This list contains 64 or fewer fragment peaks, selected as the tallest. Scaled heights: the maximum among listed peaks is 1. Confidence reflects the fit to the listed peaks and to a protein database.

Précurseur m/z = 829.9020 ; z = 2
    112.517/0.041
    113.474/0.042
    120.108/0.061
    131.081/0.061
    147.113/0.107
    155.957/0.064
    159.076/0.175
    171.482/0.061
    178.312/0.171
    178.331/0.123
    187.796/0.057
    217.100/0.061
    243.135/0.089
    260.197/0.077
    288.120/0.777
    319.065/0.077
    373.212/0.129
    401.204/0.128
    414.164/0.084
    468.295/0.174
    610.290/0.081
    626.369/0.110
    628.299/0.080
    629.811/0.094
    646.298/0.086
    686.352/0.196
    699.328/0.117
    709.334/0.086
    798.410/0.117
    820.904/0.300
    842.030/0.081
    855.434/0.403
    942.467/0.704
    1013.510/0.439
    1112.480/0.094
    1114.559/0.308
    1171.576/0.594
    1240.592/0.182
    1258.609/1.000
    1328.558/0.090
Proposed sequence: TGEISGTASGGDSAHALK
Match probability: 99%
Modifications: none
Calculated monoisotopic mass: 1657.7907 Da
Precursor mass error: -0.8 ppm
Share of listed intensity explained: 85%
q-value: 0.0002
Neutral mass: 1657.789 Da
Residues whose order the peaks leave open: T1-G2, G11-D12, S13-A14
Fragment annotation:
y1 147.113
y2 260.197
y4 468.295
y6 626.369
y8 798.410
y9 855.434
y10 942.467
y11 1013.510
y12 1114.559
y13 1171.576
y14 1258.609
y14(2+) 629.811
y15(2+) 686.352
b2 159.076
b3 288.120
b4 401.204
b7 646.298
b15 1328.558
y14-H2O 1240.592
b7-H2O 628.299
b8-H2O 699.328
a2 131.081
a4 373.212
precursor-H2O(2+) 820.904
internal EI 243.135

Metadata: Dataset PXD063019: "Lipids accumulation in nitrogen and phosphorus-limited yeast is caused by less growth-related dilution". Species in the dataset: Yarrowia lipolytica and Rhodotorula toruloides. The sample: strain: IFO0880; material: cells; method: label-free data-dependent acquisition, Orbitrap Fusion Lumos. Enzymatic digestion was performed using trypsin. MS2 fragmentation method: HCD.